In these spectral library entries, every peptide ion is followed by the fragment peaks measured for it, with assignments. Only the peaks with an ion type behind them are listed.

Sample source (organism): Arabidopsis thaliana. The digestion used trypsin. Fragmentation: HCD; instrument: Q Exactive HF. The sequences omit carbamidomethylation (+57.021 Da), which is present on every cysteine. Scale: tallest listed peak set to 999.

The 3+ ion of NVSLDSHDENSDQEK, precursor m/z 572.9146
110.0716 115 H immonium
129.1022 114 y1-18
130.0858 48 y1-17
147.1122 119 y1
173.1282 109 int SL-28
186.1238 999 a2
201.1233 54 int SL
214.1184 203 b2
258.1455 30 y2-18
316.1495 41 int SLD
387.1901 49 y3-17
512.2421 47 b5-17
551.2191 39 y9^2+
594.7347 120 y10^2+
652.2520 63 y11^2+
708.8011 33 y12^2+
743.3098 63 y13-18^2+
752.3145 510 y13^2+
849.3567 45 y7
964.3751 116 y8
Certainty: 99%

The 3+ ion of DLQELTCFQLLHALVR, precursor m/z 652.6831
101.0714 264 Q immonium
120.0811 139 F immonium
175.1190 163 y1
201.1235 999 a2
215.1393 47 int LT
229.1183 320 b2
230.1156 44 int QE-28
258.1082 246 int QE
262.0856 53 int TC
274.1860 38 y2
276.1341 47 int FQ
298.1859 35 y5^2+
339.1646 61 b3-18
357.1768 192 b3
371.1914 56 int LQE
387.2717 42 y3
458.3093 149 y4
486.2188 112 b4
548.8355 120 y9^2+
595.3697 383 y5
628.8496 155 y10^2+
679.3754 326 y11^2+
708.4523 347 y6
735.9145 202 y12^2+
800.4354 203 y13^2+
821.5300 184 y7
855.4666 48 y14-18^2+
932.5669 40 y8-17
949.5930 170 y8
1096.6617 62 y9
1256.6932 48 y10
Certainty: 99%

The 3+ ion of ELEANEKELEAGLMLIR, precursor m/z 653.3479
102.0554 413 a1
129.0658 149 int AG
175.1189 280 y1
201.0874 119 int EA
215.1391 999 a2
225.1227 331 b2-18
243.1333 440 b2
244.0920 58 int NE
288.2027 217 y2
354.1656 291 b3-18
401.2867 500 y3
500.2739 60 int EKEL
532.3268 804 y4
636.8679 134 y11^2+
645.4091 226 y5
668.2928 183 b6-18
702.4349 854 y6
758.4108 160 y13^2+
773.4724 805 y7
793.9359 166 y14^2+
814.3900 63 b7
849.4482 61 y15-18^2+
849.9395 63 y15-17^2+
858.4565 288 y15^2+
902.5092 368 y8
925.4366 293 b8-18
943.4394 124 b8
1015.5858 160 y9
1038.5096 143 b9-18
1144.6349 156 y10
1167.5657 69 b10-18
Certainty: 99%

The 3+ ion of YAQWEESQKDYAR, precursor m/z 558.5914
101.0713 196 Q immonium
102.0552 71 E immonium
136.0757 999 Y immonium
159.0914 85 W immonium
175.1183 66 y1
200.1022 104 int AQ
207.1129 502 a2
217.0817 68 int ES
235.1074 219 b2
246.1558 28 y2
363.1660 61 b3
409.2193 174 y3
434.2183 28 y7^2+
489.7329 27 y8-18^2+
498.7405 62 y8^2+
524.2463 133 y4
554.2562 73 y9-18^2+
563.2626 100 y9^2+
652.3386 92 y5
656.3030 222 y10^2+
711.3289 166 y11-18^2+
711.8212 310 y11-17^2+
720.3307 72 y11^2+
755.8477 155 y12^2+
996.4765 130 y8
1125.5142 100 y9
1311.5908 28 y10
Certainty: 99%